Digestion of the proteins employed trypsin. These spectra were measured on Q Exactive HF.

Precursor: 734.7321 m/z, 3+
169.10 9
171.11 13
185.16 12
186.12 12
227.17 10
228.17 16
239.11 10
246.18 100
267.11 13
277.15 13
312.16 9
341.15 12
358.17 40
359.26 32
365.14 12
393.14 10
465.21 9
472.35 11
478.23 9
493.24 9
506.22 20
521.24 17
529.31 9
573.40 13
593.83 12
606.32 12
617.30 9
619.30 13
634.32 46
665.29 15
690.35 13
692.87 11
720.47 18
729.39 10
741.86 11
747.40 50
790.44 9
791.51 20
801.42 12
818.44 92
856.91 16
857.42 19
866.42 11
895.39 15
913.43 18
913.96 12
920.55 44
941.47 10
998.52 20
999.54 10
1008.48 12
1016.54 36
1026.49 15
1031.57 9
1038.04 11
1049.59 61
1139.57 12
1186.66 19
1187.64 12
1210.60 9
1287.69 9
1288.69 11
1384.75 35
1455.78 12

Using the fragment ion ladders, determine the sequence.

Taking the precursor at m/z 734.7321 with its charge of 3+, we get a neutral mass of 2201.174 Da.

Reading the y ions from the C-terminus, with water plus a proton (19.018) as the start:
y2 246.18: +227.16 = a gap that may be K + V (this step gives no order)
y3 359.26: +113.08 = L/I
y4 472.35: +113.09 = L/I
y5 573.40: +101.05 = T
y6 720.47: +147.07 = F
y7 791.51: +71.04 = A
y8 920.55: +129.04 = E
y9 1049.59: +129.04 = E
y10 1186.66: +137.07 = H
y11 1287.69: +101.03 = T
y12 1384.75: +97.06 = P
y13 1455.78: +71.03 = A
What is left from the last y ion to MH+: 746.40 = residues left unassigned

b ions: N-terminus first, starting mass one proton (1.007):
b2 186.12: +185.11 = a gap that may be G + K (this step gives no order)
b4 358.17: +172.05 = a gap that may be D + G (this step gives no order)
b5 521.24: +163.07 = Y
b6 634.32: +113.08 = L/I
b7 747.40: +113.08 = L/I
b8 818.44: +71.04 = A
b10 1016.54: +198.10 = a gap that may be P + T (this step gives no order)

Partial sequence: [gap 185.11][gap 172.05]YLLAPTHEEAFTLL[gap 227.16]. L stands for leucine or isoleucine, which have the same mass.

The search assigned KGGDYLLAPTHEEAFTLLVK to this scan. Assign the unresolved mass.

185.11 Da is KG, whose residues add up to 185.116.
172.05 Da is GD, whose residues add up to 172.048.
227.16 Da is VK, whose residues add up to 227.163.
The whole peptide comes to 2201.173 Da, against 2201.174 measured.

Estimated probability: 99%
Fragment matches: 246.18 y2 | 359.26 y3 | 472.35 y4 | 573.40 y5 | 720.47 y6 | 791.51 y7 | 920.55 y8 | 1049.59 y9 | 1186.66 y10 | 593.83 y10++ | 1287.69 y11 | 1384.75 y12 | 692.87 y12++ | 1455.78 y13 | 186.12 b2 | 358.17 b4 | 521.24 b5 | 634.32 b6 | 747.40 b7 | 818.44 b8 | 1016.54 b10 | 741.86 b14++ | 228.17 y2-H2O | 1031.57 y9-H2O | 169.10 b2-NH3 | 341.15 b4-NH3 | 729.39 b7-H2O | 801.42 b8-NH3 | 856.91 b16-H2O++ | 493.24 a5 | 606.32 a6 | 790.44 a8 | 227.17 internal LL | 239.11 internal TH | 267.11 internal HE | 277.15 internal YL | 393.14 internal GGDY | 465.21 internal PTHE | 665.29 internal PTHEEA | 857.42 b16-H2O++ M+1 | 1288.69 y11 M+1